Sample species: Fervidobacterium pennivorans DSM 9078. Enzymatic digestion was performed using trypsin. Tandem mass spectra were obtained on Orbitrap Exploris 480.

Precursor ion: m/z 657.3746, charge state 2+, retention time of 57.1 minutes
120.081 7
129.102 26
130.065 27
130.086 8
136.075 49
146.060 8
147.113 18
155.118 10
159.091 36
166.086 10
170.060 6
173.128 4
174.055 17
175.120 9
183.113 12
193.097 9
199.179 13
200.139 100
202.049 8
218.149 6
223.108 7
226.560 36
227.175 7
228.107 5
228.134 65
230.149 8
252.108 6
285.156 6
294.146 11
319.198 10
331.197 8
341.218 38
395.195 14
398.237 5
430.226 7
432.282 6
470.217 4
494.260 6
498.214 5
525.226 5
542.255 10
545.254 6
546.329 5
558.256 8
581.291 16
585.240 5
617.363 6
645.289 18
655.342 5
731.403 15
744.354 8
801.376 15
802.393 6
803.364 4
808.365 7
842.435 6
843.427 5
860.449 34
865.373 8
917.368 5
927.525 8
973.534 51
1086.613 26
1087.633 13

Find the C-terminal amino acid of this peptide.
K, that is, lysine.

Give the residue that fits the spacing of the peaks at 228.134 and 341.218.
Here the gap is 113.084, a match for leucine or isoleucine (L/I) with its residue mass of 113.084.

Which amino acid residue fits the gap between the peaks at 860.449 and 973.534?
gap=113.085; residue=leucine or isoleucine (L/I); residue mass=113.084

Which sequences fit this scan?
NLIIENANITAK
Conf.: 0.99

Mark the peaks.
y1-H2O: 129.102
y1-NH3: 130.086
y1: 147.113
int(LI-CO): 199.179
a2: 200.139
y2: 218.149
int(LI): 227.175
b2: 228.134
y3: 319.198
b3: 341.218
y4: 432.282
y5: 546.329
y6: 617.363
y7: 731.403
y8-H2O: 842.435
y8-NH3: 843.427
y8: 860.449
y9: 973.534
y10: 1086.613

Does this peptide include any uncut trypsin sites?
Missed sites: 0.

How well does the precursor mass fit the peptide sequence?
Calculated m/z: 657.3748; error: -0.3 ppm.